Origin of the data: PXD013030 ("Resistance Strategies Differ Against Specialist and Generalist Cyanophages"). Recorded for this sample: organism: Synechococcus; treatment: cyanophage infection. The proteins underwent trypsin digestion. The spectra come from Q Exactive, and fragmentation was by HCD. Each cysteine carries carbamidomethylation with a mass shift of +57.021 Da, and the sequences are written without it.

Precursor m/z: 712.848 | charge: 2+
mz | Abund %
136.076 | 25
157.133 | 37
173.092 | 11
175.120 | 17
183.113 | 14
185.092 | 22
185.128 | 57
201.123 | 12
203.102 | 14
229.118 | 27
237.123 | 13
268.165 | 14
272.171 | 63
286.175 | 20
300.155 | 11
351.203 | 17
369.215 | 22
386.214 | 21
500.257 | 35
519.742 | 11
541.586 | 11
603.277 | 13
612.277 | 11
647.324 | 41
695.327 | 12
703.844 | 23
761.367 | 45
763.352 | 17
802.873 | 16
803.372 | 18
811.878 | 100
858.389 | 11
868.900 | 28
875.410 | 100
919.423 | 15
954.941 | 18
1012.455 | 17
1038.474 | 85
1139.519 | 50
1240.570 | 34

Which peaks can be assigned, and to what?
875.410,y7
1038.474,y8
272.171,y2
185.128,b2
1139.519,y9
761.367,y6
647.324,y5
157.133,a2
500.257,y4
1240.570,y10
136.076,imm. Y
703.844,precursor-H2O++
369.215,b4-H2O
185.092,int TT-H2O
386.214,y3
286.175,b3
175.120,y1
268.165,b3-H2O
203.102,int TT
519.742,y8++
173.092,int AT
612.277,y10-NH3++
858.389,y7-NH3

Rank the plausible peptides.
LATTYNNFNNPR [near certain]